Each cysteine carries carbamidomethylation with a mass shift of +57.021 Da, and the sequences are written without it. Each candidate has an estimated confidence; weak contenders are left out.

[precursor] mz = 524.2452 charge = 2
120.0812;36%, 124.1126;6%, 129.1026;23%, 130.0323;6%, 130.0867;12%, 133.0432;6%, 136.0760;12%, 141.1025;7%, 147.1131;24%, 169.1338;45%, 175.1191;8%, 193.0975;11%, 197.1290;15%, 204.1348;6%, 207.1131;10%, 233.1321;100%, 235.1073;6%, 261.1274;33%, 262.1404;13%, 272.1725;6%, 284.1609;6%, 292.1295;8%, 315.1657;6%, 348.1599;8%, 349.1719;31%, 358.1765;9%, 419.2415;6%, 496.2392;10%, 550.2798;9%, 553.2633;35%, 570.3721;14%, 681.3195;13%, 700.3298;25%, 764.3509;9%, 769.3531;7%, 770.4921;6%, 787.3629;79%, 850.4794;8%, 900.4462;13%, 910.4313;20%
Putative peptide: M[Oxidation]LSFGFSDK
How sure: 0.99
Lower-ranked matches: none
Modified residues: oxidation on M1
Chemical formula: C47H70N10O15S
Mass error: +1.5 ppm
Backbone bonds with an ion: 8 of 8
From protein: MORC family CW-type zinc finger protein 3 (MORC3, Q14149)
Species: Homo sapiens
Observed mass: 1046.476 Da
Order not shown by the fragments: none
Annotated peaks:
imm(F)	120.0812
y1-H2O	129.1026
y1-NH3	130.0867
y1	147.1131
b2-CH4SO	197.1290
internal SF-CO	207.1131
a2	233.1321
internal SF	235.1073
b2	261.1274
y2	262.1404
b3-CH4SO	284.1609
internal SFG	292.1295
b3	348.1599
y3	349.1719
y4	496.2392
y5	553.2633
y6	700.3298
y7-H2O	769.3531
y7	787.3629
y8	900.4462

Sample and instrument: The sample derives from Homo sapiens. Sample details: strain: HEK293T; material: cells; method: Q Exactive, data-dependent MS/MS. The protease used was trypsin. Ion dissociation was performed by HCD.